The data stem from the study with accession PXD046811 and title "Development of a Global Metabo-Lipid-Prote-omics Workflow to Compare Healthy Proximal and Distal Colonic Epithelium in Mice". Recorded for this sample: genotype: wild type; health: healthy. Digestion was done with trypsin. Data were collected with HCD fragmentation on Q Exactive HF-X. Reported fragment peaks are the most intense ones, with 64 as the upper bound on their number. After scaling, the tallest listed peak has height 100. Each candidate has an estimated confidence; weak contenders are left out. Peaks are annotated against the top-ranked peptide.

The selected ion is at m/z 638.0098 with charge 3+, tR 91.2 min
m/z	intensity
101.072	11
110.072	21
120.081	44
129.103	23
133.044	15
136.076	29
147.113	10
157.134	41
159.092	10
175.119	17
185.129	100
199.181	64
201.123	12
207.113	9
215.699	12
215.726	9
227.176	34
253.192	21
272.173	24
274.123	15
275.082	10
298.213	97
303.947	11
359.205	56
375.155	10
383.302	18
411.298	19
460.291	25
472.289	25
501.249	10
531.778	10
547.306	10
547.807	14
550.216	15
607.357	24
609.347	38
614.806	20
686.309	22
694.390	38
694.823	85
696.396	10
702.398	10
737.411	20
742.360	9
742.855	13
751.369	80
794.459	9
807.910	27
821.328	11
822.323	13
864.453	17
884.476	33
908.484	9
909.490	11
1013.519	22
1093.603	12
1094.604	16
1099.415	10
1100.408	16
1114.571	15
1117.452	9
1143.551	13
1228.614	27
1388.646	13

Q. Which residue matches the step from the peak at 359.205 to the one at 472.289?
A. The two peaks differ by 113.084; this matches leucine or isoleucine (L/I), residue mass 113.084.

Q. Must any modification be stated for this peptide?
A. Yes, namely carbamidomethylation on C6.

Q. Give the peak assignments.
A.
175.119,y1 +R
272.173,y2 +P
359.205,y3 +S
472.289,y4 +L
609.347,y5 +H
737.411,y6 +Q
884.476,y7 +F
1013.519,y8 +E
1114.571,y9 +T
1228.614,y10 +N
614.806,y10 2+
1388.646,y11 +C(cam)
694.823,y11 2+
751.369,y12 2+ +I
807.910,y13 2+ +I
864.453,y14 2+ +L
185.129,b2 +LA
298.213,b3 +L
411.298,b4 +I
686.309,y11-NH3 2+
742.360,y12-H2O 2+
742.855,y12-NH3 2+
157.134,a2
383.302,a4
199.181,internal LI-CO
201.123,internal LS
227.176,internal LI
274.123,internal IC(cam)
275.082,internal C(cam)N
501.249,internal IIC(cam)N
101.072,Imm-Q
110.072,Imm-H
120.081,Imm-F
133.044,Imm-C(cam)

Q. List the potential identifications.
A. {"LALIIC(cam)NTEFQHLSPR": "very high"}
Looks chimeric with: QDWEHAAYDVSFATIR, 3+, precursor 636.97. Ions: y4 460.291, y5 607.357, y6 694.390, y8 908.484